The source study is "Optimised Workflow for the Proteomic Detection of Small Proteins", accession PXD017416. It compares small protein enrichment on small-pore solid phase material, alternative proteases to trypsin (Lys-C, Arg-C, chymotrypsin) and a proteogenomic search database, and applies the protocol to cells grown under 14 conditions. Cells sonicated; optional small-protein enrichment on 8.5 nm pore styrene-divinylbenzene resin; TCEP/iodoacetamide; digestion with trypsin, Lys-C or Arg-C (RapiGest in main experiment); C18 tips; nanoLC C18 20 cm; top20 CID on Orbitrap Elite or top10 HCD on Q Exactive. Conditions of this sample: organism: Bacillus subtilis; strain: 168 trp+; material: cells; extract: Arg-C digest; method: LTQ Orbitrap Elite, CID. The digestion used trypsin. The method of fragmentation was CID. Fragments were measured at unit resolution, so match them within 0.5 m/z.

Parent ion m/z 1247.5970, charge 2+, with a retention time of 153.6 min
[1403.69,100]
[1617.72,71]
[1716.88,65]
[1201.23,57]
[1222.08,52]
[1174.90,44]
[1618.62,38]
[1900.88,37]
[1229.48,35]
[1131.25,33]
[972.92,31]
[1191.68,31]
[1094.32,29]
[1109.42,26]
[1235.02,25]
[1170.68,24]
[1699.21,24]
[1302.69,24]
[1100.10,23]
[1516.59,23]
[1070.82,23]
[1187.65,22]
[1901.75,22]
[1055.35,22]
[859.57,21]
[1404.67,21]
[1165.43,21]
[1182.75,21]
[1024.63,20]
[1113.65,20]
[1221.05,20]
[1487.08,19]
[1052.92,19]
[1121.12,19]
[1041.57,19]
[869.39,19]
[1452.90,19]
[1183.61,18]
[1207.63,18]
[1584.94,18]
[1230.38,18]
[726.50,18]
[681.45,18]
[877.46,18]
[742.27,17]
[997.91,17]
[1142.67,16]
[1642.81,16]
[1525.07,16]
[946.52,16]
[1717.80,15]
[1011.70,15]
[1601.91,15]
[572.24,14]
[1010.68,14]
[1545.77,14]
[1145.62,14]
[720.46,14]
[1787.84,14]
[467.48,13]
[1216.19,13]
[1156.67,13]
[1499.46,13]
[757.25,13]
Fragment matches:
mz,ion
1187.65,y12
1302.69,y13
1403.69,y14
1516.59,y15
1617.72,y16
1716.88,y17
877.46,b8
1545.77,b14
1787.84,b17
1900.88,b18
1131.25,b21^2
859.57,b8-H2O
1584.94,b15-H2O
1174.90,b22^2 or b11-H2O
1404.67,y14 M+1
1618.62,y16 M+1
1717.80,y17 M+1
1901.75,b18 M+1
Best match: STFNNTIVTITDTHGNAISWSSAG, probability 90%
Mods: none
Elemental formula: C107H164N30O39
Calculated monoisotopic mass: 2493.1772 Da
Precursor error: +0.9 ppm
Matched intensity: 39%
Bond coverage: 10 of 23
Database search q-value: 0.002
Precursor neutral mass: 2493.179 Da
Termini: one end was not made by the enzyme
Stretches of unproven order: S1-I7, T13-H14, G15-A17, S19-S21, S22-G24